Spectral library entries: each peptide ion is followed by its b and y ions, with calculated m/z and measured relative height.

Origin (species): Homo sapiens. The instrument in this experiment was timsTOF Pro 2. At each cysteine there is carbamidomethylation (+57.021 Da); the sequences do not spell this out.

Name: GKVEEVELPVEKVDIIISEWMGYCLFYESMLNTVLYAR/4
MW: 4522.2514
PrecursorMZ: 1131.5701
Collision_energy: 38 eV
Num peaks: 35
246.156 171 y2
409.219 762 y3
522.303 999 y4
543.277 309 b5
584.313 79 y10²⁺
621.372 322 y5
642.346 72 b6
648.834 493 y11²⁺
718.903 72 b13²⁺
722.420 237 y6
776.417 355 b14²⁺
803.900 453 y13²⁺
832.959 164 b15²⁺
836.462 434 y7
884.472 388 b8
889.501 401 b16²⁺
946.043 177 b17²⁺
949.547 204 y8
989.559 217 b18²⁺
1050.500 112 y17²⁺
1054.080 151 b19²⁺
1080.587 158 y9
1080.594 164 b10
1147.120 138 b20²⁺
1167.619 237 y10
1209.636 66 b11
1212.640 164 b21²⁺
1296.662 276 y11
1322.683 184 b23²⁺
1402.698 250 b24²⁺
1459.240 506 b25²⁺
1459.725 164 y12
1532.774 66 b26²⁺
1606.793 72 y13
1614.306 348 b27²⁺

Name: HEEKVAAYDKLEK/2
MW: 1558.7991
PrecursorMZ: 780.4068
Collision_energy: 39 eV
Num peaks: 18
267.109 252 b2
276.155 999 y2
389.239 383 y3
396.151 93 b3
517.334 290 y4
524.246 224 b4
623.315 439 b5
694.352 420 b6
765.389 336 b7
795.425 514 y6
866.462 121 y7
928.452 215 b8
937.499 401 y8
1043.479 121 b9
1164.662 205 y10
1284.658 280 b11
1293.705 541 y11
1422.747 355 y12

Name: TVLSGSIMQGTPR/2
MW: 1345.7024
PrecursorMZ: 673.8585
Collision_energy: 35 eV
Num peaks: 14
201.123 898 b2
314.207 515 b3
373.219 726 y3
430.241 848 y4
458.261 616 b5
545.293 515 b6
558.299 656 y5
658.377 313 b7
689.340 858 y6
802.424 272 y7
889.456 444 y8
946.477 656 y9
1033.510 999 y10
1146.594 797 y11

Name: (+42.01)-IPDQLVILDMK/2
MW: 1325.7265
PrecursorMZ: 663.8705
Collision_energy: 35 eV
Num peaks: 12
278.153 129 y2
393.180 569 y3
506.264 741 y4
609.324 516 b5
619.348 999 y5
718.417 419 y6
831.501 354 y7
934.561 107 b8
959.559 365 y8
1074.586 548 y9
1171.639 290 y10
1180.628 473 b10

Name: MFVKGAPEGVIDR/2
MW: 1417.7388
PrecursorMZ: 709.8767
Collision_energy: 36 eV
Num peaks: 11
279.116 756 b2
290.146 324 y2
403.230 851 y3
506.280 783 b4
634.338 149 b6
688.362 364 y6
785.415 149 y7
856.452 203 y8
913.474 729 y9
1041.569 297 y10
1140.637 999 y11

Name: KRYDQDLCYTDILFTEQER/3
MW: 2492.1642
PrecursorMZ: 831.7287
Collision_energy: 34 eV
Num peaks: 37
403.693 453 b6²⁺
405.193 223 y6²⁺
432.220 438 y3
460.235 192 b7²⁺
461.735 300 y7²⁺
540.251 338 b8²⁺
561.263 169 y4
563.294 446 b4
621.782 361 b9²⁺
626.314 161 y10²⁺
662.310 492 y5
672.306 307 b10²⁺
691.352 85 b5
707.846 530 y11²⁺
729.820 377 b11²⁺
786.362 377 b12²⁺
787.861 77 y12²⁺
806.379 284 b6
809.379 653 y6
842.904 999 b13²⁺
844.403 230 y13²⁺
916.438 653 b14²⁺
919.463 184 b7
922.463 307 y7
966.962 284 b15²⁺
1031.483 77 b16²⁺
1035.547 192 y8
1079.494 246 b8
1095.512 192 b17²⁺
1150.574 100 y9
1183.042 169 y18²⁺
1242.557 192 b9
1251.622 100 y10
1343.605 77 b10
1414.685 254 y11
1458.632 177 b11
1571.716 100 b12

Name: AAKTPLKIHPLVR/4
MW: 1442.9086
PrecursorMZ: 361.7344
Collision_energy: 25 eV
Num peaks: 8
274.187 478 y2
372.224 999 b4
387.271 223 y3
484.324 680 y4
529.329 436 b10²⁺
536.853 255 y9²⁺
621.383 106 y5
734.467 138 y6

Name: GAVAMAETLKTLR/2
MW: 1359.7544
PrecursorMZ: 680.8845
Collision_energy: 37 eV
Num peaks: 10
288.203 166 y2
299.171 500 b4
517.346 500 y4
630.430 999 y5
731.339 749 b8
731.477 483 y6
860.520 200 y7
931.557 916 y8
1062.598 899 y9
1133.635 166 y10

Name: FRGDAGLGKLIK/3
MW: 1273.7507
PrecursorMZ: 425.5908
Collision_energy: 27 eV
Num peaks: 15
260.197 375 y2
279.702 905 y5²⁺
364.755 312 y7²⁺
373.281 983 y3
476.225 812 b4
501.376 593 y4
508.288 890 b10²⁺
547.262 515 b5
558.397 562 y5
604.284 999 b6
671.481 156 y6
717.368 890 b7
728.503 406 y7
774.389 156 b8
902.484 156 b9